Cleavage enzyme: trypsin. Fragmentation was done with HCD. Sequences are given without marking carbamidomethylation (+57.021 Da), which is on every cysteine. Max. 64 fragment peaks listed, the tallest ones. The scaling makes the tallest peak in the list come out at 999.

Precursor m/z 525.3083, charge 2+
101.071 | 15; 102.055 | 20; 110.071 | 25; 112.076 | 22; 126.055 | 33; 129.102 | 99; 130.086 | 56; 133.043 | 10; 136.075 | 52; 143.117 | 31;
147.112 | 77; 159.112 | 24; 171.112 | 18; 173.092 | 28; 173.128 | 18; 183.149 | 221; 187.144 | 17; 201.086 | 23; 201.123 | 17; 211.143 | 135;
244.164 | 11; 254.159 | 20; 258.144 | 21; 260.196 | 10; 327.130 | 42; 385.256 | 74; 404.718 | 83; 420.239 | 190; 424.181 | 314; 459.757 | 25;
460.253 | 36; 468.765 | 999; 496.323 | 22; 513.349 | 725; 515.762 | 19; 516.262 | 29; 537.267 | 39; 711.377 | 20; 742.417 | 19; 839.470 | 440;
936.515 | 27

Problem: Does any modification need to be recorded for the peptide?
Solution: No modification to report.

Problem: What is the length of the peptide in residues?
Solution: Residue count: 9.

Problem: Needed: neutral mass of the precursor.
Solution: (m/z − 1.00728) × 2 = 1048.602 Da.

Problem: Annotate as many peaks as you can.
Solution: 147.112 is y1, 260.196 is y2, 513.349 is y4, 742.417 is y6, 839.470 is y7, 420.239 is y7 2+, 936.515 is y8, 468.765 is y8 2+, 211.143 is b2, 537.267 is b5, 129.102 is y1-H2O, 130.086 is y1-NH3, 496.323 is y4-NH3, 459.757 is y8-H2O 2+, 460.253 is y8-NH3 2+, 183.149 is a2, 254.159 is int(PR), 327.130 is int(PND), 424.181 is int(PPND)

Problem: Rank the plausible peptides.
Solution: IPPNDPRIK
Estimated confidence: high
Close rivals: -

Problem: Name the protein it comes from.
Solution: Eosinophil peroxidase (EPX, P11678), residues 268 to 276; number of other genes with the same peptide: 1.

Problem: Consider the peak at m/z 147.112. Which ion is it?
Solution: The signal at m/z 147.112 is annotated y1: the last residue (K), charge 1+.

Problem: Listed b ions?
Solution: b2 and b5.

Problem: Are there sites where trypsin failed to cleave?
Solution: The sequence shows 1: after R7.